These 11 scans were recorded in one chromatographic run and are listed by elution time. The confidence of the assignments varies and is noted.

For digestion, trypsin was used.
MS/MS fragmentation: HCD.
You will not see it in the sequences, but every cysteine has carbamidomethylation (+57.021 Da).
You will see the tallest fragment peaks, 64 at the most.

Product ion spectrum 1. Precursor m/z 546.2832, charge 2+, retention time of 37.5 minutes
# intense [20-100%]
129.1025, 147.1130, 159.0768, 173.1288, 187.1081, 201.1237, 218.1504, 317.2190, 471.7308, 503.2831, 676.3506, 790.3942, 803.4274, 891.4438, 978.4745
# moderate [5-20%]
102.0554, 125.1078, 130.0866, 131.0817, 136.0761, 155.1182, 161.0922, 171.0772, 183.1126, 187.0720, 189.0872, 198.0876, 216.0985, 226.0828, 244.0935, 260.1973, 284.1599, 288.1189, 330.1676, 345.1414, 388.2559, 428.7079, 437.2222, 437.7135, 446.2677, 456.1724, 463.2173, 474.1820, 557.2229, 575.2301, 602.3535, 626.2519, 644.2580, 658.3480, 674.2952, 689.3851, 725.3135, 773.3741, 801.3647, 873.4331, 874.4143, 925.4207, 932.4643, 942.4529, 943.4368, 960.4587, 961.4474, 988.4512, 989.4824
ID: LSTNETEVAK
Reliability: very strong, 99%
Chemical formula: C45H78N12O19 | Monoisotopic mass: 1090.5506 Da | Intensity explained: 67% | Termini: one end was not made by the enzyme
Peak labels: {"y1": 147.1130, "y2": 218.1504, "y3": 317.2190, "y6": 676.3506, "y7": 790.3942, "y8": 891.4438, "y9": 978.4745, "b2": 201.1237, "b8": 874.4143, "y1-H2O": 129.1025, "y1-NH3": 130.0866, "y6-H2O": 658.3480, "y6-NH3 2+": 330.1676, "y7-NH3": 773.3741, "y8-H2O": 873.4331, "y8-H2O 2+": 437.2222, "y8-NH3 2+": 437.7135, "y9-H2O": 960.4587, "y9-NH3": 961.4474, "b2-H2O": 183.1126, "b3-H2O": 284.1599, "a2": 173.1288, "internal-ST-CO": 161.0922, "internal-ST-H2O": 171.0772, "internal-ST": 189.0872, "internal-TN-H2O": 198.0876, "internal-TN": 216.0985, "internal-NE-H2O": 226.0828, "internal-NE": 244.0935, "internal-TNE": 345.1414, "internal-NETE": 474.1820, "Imm-E": 102.0554}

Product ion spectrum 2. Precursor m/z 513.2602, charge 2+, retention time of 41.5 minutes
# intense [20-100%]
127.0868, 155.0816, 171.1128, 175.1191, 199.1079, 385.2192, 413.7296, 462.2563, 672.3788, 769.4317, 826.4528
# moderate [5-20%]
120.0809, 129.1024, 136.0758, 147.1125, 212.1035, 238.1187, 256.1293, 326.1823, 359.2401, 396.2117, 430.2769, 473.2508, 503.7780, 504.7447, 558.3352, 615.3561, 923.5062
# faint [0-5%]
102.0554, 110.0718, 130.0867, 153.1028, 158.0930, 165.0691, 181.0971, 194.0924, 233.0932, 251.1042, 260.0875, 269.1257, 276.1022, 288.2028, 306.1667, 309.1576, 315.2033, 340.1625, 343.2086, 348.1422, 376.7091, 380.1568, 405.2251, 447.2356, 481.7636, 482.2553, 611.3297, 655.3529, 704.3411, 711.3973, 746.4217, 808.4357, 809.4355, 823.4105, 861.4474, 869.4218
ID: RESYPAFR
Reliability: weak, 40%
Next best: other [weak, 60%]
Peak labels: {"y1": 175.1191, "y7": 869.4218, "b6": 704.3411, "y1-NH3": 158.0930, "y4-NH3": 473.2508, "b2-NH3": 269.1257, "parent-NH3 2+": 504.7447, "Imm-E": 102.0554, "Imm-F": 120.0809, "Imm-Y": 136.0758}

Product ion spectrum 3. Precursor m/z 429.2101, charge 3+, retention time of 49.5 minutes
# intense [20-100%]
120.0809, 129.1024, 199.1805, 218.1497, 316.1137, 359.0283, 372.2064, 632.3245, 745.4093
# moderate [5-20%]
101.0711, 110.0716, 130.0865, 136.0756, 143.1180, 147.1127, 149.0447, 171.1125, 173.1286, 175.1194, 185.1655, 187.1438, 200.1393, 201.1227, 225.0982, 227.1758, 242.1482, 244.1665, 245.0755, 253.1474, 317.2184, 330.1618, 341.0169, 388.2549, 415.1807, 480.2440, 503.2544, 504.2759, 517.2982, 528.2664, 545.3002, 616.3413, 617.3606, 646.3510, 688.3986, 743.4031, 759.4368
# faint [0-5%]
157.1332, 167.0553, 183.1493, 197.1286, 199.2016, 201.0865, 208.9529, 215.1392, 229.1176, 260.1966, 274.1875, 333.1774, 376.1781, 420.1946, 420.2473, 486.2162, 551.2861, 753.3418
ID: PAHNLSDAFGEK
Reliability: strong, 85%
Next best: other [very weak, 15%]
Chemical formula: C56H84N16O19 | Monoisotopic mass: 1284.6099 Da | Intensity explained: 14% | Termini: one end was not made by the enzyme
Peak labels: {"y1": 147.1127, "y3": 333.1774, "y4": 480.2440, "y5": 551.2861, "y7": 753.3418, "b4": 420.1946, "y1-H2O": 129.1024, "y1-NH3": 130.0865, "Imm-H": 110.0716, "Imm-F": 120.0809}

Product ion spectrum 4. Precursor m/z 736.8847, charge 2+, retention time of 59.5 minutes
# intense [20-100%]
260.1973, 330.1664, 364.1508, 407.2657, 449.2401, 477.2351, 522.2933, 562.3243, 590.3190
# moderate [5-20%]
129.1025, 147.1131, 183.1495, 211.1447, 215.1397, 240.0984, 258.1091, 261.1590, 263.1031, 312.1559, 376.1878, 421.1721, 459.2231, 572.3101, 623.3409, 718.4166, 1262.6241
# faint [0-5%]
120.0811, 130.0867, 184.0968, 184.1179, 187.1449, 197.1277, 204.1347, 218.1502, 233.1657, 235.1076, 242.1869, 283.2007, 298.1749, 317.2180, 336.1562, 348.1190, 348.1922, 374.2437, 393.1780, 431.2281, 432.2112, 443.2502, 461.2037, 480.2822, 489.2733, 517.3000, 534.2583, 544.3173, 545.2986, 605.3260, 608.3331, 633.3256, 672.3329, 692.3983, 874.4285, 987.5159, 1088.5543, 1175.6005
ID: PLSSTLNQDEAVAK
Reliability: strong, 90%
Chemical formula: C62H105N17O24 | Monoisotopic mass: 1471.7518 Da | Intensity explained: 12%
Peak labels: {"y1": 147.1131, "y2": 218.1502, "y3": 317.2180, "y5": 517.3000, "y8": 874.4285, "y9": 987.5159, "y10": 1088.5543, "y11": 1175.6005, "y12": 1262.6241, "b2": 211.1447, "b3": 298.1749, "y1-H2O": 129.1025, "y1-NH3": 130.0867, "a2": 183.1495}

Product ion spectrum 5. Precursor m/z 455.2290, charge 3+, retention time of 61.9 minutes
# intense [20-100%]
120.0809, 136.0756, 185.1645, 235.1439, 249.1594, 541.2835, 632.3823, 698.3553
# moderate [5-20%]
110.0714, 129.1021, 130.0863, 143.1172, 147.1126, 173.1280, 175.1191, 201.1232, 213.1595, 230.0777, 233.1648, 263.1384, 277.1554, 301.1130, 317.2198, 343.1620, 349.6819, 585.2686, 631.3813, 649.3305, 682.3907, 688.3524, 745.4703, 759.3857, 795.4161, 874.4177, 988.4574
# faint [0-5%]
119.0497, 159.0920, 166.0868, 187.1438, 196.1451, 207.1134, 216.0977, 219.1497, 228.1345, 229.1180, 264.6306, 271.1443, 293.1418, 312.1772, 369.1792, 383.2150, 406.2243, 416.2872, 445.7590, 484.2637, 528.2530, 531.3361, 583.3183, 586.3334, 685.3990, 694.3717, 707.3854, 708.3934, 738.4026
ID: VYINDAFGTAHR
Reliability: very strong, 99%
Chemical formula: C61H90N18O18 | Monoisotopic mass: 1362.6680 Da | Intensity explained: 53% | Termini: one end was not made by the enzyme
Peak labels: {"y1": 175.1191, "y2": 312.1772, "y3": 383.2150, "y4": 484.2637, "y5": 541.2835, "y5 2+": 271.1443, "y6": 688.3524, "y7": 759.3857, "y8": 874.4177, "y9": 988.4574, "b2": 263.1384, "a2": 235.1439, "internal-IN": 228.1345, "internal-ND": 230.0777, "internal-YI-CO": 249.1594, "internal-YI": 277.1554, "internal-NDA": 301.1130, "internal-IND": 343.1620, "Imm-H": 110.0714, "Imm-F": 120.0809, "Imm-Y": 136.0756}

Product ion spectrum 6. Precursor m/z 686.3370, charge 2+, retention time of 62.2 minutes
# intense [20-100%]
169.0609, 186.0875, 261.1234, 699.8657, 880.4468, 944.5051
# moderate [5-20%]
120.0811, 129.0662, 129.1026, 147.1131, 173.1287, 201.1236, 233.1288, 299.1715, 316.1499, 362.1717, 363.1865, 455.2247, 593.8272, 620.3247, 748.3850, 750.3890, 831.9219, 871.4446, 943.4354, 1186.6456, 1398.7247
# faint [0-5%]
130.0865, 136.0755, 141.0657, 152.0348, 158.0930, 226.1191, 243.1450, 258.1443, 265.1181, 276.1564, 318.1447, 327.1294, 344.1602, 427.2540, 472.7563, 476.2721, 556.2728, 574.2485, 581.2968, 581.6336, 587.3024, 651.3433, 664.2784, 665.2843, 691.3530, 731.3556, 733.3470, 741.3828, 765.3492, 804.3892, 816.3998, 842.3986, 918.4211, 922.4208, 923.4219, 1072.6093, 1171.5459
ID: SIDITTTNSYEK
Reliability: strong, 85%
Next best: other [very weak, 15%]
Chemical formula: C58H94N14O24 | Monoisotopic mass: 1370.6565 Da | Intensity explained: 15% | Termini: one end was not made by the enzyme
Peak labels: {"y1": 147.1131, "y2": 276.1564, "y7": 842.3986, "y8": 943.4354, "y10": 1171.5459, "b2": 201.1236, "b3": 316.1499, "y1-H2O": 129.1026, "y1-NH3": 130.0865, "y2-H2O": 258.1443, "y6-H2O 2+": 362.1717, "a2": 173.1287, "Imm-Y": 136.0755}

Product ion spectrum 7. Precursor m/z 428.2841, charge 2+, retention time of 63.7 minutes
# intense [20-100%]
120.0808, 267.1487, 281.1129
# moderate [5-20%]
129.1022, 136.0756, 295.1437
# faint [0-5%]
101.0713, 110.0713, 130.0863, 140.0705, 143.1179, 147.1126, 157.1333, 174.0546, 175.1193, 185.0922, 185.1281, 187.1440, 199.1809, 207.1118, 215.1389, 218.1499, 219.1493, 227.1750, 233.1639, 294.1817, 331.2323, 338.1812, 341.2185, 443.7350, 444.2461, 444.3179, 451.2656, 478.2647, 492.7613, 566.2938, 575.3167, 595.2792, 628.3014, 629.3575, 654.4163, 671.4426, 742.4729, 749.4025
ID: LAQVLLAK
Reliability: moderate, 80%
Next best: LAQVLIAK [very weak, 5%]; other [very weak, 15%]
The I/L forms fit the peaks equally well.
Peak labels for the leading candidate: {"y1": 147.1126, "y2": 218.1499, "y3": 331.2323, "y4": 444.3179, "y6": 671.4426, "y7": 742.4729, "b2": 185.1281, "y1-H2O": 129.1022, "y1-NH3": 130.0863, "y6-NH3": 654.4163, "a2": 157.1333, "Imm-Q": 101.0713}

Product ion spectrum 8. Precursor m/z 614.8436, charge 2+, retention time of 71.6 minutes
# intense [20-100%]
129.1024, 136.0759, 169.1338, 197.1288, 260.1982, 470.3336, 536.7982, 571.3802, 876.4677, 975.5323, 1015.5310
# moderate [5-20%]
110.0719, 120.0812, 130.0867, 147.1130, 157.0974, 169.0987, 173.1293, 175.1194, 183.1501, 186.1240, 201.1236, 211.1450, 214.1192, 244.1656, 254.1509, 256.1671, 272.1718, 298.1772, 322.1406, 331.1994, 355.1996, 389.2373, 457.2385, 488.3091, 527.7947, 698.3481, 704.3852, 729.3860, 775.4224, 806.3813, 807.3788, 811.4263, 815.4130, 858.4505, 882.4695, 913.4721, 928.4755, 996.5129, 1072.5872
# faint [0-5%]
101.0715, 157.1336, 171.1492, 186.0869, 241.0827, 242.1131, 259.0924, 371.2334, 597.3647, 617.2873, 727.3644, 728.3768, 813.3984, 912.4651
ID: GVPVTATDVEIK
Reliability: very strong, 99%
Chemical formula: C54H93N13O19 | Monoisotopic mass: 1227.6711 Da | Intensity explained: 40% | Termini: one end was not made by the enzyme
Peak labels: {"y1": 147.1130, "y2": 260.1982, "y3": 389.2373, "y4": 488.3091, "y6": 704.3852, "y7": 775.4224, "y8": 876.4677, "y9": 975.5323, "y10": 1072.5872, "y10 2+": 536.7982, "b2": 157.0974, "b3": 254.1509, "y1-NH3": 130.0867, "y3-H2O": 371.2334, "y8-H2O": 858.4505, "y10-H2O 2+": 527.7947, "a2": 129.1024, "internal-PVT": 298.1772}

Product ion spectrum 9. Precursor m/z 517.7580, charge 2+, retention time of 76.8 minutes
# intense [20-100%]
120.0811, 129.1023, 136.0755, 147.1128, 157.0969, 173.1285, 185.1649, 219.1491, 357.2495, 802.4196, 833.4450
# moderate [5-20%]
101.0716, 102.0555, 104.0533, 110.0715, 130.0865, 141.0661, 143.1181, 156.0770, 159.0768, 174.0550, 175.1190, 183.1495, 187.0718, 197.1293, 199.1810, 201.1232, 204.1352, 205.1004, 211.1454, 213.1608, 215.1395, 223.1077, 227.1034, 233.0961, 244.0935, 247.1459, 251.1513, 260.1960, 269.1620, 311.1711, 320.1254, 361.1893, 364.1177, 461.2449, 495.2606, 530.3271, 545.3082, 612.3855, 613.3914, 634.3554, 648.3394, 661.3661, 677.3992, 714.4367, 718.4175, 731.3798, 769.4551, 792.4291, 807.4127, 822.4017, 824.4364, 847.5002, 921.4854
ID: TMAWGLEAR
Reliability: moderate, 70%
Next best: other [very weak, 30%]
Peak labels: {"y1": 175.1190, "y5": 545.3082, "y6": 731.3798, "y7": 802.4196, "b2": 233.0961, "a2": 205.1004, "Imm-E": 102.0555, "Imm-M": 104.0533}

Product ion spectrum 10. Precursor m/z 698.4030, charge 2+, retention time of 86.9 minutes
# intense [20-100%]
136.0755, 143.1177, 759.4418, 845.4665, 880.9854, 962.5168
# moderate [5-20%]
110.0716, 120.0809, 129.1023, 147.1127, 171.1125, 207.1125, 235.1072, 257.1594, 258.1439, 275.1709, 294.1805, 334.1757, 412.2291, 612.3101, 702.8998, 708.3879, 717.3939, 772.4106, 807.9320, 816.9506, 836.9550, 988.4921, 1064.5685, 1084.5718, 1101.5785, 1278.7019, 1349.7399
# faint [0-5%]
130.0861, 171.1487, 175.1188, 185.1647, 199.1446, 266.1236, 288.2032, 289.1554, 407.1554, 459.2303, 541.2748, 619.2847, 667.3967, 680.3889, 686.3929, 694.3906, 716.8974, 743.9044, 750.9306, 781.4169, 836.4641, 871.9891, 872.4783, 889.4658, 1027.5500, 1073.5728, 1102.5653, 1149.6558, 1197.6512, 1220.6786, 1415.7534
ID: VVIGPNVTIGDGVR
Reliability: weak, 60%
Next best: other [weak, 40%]
Peak labels: {"y1": 175.1188, "y7": 717.3939, "y10": 1027.5500, "y11": 1084.5718, "y12": 1197.6512, "b2": 199.1446, "y2-NH3": 257.1594, "y13-H2O": 1278.7019, "a2": 171.1487}

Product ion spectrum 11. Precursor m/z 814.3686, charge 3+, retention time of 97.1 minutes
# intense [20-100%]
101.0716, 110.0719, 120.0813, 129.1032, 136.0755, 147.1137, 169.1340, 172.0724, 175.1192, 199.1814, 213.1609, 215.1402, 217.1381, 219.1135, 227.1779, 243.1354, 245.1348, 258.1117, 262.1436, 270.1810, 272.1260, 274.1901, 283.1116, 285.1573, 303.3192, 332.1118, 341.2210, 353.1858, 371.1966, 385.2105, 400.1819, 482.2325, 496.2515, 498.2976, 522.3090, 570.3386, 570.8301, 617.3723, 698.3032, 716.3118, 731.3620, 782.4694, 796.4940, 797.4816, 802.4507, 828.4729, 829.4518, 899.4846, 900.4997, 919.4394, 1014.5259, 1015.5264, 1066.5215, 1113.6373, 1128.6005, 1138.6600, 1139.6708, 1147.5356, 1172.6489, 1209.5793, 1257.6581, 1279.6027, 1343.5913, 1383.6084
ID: M(ox)YDEQSPIHDFYPAEVQLDK
Reliability: weak, 50%
Next best: other [weak, 50%]
Peak labels: {"y1": 147.1137, "y2": 262.1436, "y7": 802.4507, "y8": 899.4846, "y12 2+": 731.3620, "y19 2+": 1147.5356, "y1-H2O": 129.1032, "y4-H2O 2+": 243.1354, "a2": 283.1116, "internal-VQL": 341.2210, "Imm-Q": 101.0716, "Imm-H": 110.0719, "Imm-F": 120.0813, "Imm-Y": 136.0755}